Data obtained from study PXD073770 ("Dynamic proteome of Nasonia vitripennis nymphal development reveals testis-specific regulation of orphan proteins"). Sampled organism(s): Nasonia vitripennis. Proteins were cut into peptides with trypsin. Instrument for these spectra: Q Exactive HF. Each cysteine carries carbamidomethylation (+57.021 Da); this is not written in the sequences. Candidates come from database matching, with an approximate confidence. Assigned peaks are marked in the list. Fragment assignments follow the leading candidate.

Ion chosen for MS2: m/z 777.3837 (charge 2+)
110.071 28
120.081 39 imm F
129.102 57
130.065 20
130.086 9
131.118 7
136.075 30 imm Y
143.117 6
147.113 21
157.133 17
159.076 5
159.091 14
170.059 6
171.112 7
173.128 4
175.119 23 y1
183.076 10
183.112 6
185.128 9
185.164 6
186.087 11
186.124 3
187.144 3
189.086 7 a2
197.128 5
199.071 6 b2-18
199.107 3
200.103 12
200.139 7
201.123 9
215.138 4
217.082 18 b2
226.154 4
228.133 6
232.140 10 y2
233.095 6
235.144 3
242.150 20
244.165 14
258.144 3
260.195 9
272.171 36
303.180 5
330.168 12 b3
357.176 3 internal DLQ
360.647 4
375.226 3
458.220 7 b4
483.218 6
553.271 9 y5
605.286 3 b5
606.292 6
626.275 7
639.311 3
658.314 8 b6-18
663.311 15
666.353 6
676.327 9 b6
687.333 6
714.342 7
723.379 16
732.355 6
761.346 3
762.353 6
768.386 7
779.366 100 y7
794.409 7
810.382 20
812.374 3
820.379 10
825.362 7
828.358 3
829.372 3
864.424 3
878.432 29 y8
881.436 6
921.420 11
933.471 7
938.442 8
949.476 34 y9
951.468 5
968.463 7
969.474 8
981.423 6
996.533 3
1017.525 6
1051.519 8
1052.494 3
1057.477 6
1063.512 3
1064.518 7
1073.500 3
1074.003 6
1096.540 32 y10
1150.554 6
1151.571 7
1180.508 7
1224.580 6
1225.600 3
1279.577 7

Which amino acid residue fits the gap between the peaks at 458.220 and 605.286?
The residue matching the gap of 147.066 is phenylalanine (F), residue mass 147.068.

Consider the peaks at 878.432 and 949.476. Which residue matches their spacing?
Gap 71.044: alanine (A), residue mass 71.037.

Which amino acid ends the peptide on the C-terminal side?
Arginine, R.

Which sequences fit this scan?
TDLQFAVPEGTYGR
Conf.: 0.99